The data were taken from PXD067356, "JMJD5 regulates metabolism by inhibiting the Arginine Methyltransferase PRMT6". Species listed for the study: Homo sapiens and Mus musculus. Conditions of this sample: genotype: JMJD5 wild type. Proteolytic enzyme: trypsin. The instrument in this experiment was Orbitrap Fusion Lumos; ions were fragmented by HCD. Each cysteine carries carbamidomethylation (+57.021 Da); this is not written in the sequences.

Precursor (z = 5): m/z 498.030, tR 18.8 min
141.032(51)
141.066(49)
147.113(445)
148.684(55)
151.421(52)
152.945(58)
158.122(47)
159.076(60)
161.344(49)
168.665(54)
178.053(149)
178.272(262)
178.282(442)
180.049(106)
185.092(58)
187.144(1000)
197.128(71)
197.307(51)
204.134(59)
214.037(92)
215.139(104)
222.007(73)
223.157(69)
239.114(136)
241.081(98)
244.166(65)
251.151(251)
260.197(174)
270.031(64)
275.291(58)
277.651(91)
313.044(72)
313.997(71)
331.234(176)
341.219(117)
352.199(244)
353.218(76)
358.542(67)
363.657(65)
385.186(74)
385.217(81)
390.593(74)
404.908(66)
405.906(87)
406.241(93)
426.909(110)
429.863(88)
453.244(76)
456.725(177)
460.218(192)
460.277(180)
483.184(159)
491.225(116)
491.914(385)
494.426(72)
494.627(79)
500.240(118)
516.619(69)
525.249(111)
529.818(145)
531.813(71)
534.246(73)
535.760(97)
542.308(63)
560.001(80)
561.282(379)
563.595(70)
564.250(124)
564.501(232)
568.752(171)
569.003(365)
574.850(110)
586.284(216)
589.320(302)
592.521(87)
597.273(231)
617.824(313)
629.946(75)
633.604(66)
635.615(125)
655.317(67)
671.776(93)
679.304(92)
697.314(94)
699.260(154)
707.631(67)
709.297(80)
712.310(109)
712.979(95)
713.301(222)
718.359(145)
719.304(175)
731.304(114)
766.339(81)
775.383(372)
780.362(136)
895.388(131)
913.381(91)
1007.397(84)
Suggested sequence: TLHTEDTDHQHTASHGEEEALK, 99%
Elemental formula: C102H156N32O41; Matched intensity: 46%; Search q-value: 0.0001; Taxon: Homo sapiens; Measured neutral mass: 2485.114 Da; Residues the ladder does not order: T1-L2, H9-H11
Ions assigned:
a2: 187.144
y1: 147.113
y7: 775.383
y5: 589.320
internal-LH: 251.151
b3: 352.199
y16(3+): 597.273
y11(2+): 586.284
y4: 460.277
y8(2+): 456.725
y3: 331.234
b19(3+): 719.304
y2: 260.197
internal-HTED: 483.184
y6: 718.359
internal-HT: 239.114
b7-H2O: 780.362
b8-H2O: 895.388
y17(3+): 635.615
y9(2+): 500.240
y14(3+): 525.249
y19(3+): 712.310
b2: 215.139
y10(2+): 535.760
b6: 697.314
b6-H2O: 679.304
b8: 913.381
precursor-NH3(5+): 494.627
b4: 453.244
precursor-H2O(5+): 494.426
b2-H2O: 197.128
y15(3+): 563.595
internal-LH-CO: 223.157
internal-AS: 159.076
internal-AS-H2O: 141.066